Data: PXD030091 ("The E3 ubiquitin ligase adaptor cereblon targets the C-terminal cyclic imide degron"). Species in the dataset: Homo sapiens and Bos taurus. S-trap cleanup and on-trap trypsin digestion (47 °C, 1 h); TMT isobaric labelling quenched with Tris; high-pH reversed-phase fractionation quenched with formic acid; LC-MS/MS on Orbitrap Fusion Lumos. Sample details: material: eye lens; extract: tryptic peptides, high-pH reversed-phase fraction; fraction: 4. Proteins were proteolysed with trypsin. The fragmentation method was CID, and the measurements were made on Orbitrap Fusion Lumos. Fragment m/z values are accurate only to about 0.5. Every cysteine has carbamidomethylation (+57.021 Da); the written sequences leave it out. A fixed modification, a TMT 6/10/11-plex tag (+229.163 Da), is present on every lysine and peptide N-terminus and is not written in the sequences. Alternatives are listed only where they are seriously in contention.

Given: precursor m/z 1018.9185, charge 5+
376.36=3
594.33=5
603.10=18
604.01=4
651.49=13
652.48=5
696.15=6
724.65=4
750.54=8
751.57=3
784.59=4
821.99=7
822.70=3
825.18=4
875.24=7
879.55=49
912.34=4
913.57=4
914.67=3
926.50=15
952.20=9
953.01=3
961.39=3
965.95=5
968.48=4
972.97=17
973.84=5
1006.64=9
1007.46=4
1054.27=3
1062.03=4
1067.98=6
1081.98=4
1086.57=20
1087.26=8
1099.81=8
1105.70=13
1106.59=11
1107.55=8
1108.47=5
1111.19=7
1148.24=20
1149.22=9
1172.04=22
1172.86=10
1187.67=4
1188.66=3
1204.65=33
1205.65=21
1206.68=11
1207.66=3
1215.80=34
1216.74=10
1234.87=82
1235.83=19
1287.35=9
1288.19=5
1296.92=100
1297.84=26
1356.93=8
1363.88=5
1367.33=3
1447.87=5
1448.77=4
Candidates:
1) ITIFEKENFIGRQWEICDDYPSLQAMGWPNNEVGSMK - 90%
Mods: only the fixed ones | Elemental formula: C220[13C]12H352N53[15N]3O66S3 | Matched intensity: 42% | Backbone bonds with an ion: 13 of 36 | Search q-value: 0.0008 | Source protein: Beta-crystallin A3 (CRYBA1, P11843) | Protein's organism: Bos taurus | Observed mass: 5089.556 Da | Residues whose order the peaks leave open: I1-C17, P21-L23, G27-W28, P29-N31, S35-M36
Identified fragments: y1 = 376.36; y3 = 594.33; y9(2+) = 603.10; y4 = 651.49; y4+i = 652.48; y11(2+) = 724.65; y5 = 750.54; y5+i = 751.57; y6 = 879.55; b19(3+) = 952.20; b20(3+) = 1006.64; b23(3+) = 1105.70; b24(3+) = 1148.24; b25(3+) = 1172.04; y9-NH3 = 1187.67; y9-NH3+i = 1188.66; y9 = 1204.65; y9+i = 1205.65; y20(2+) = 1234.87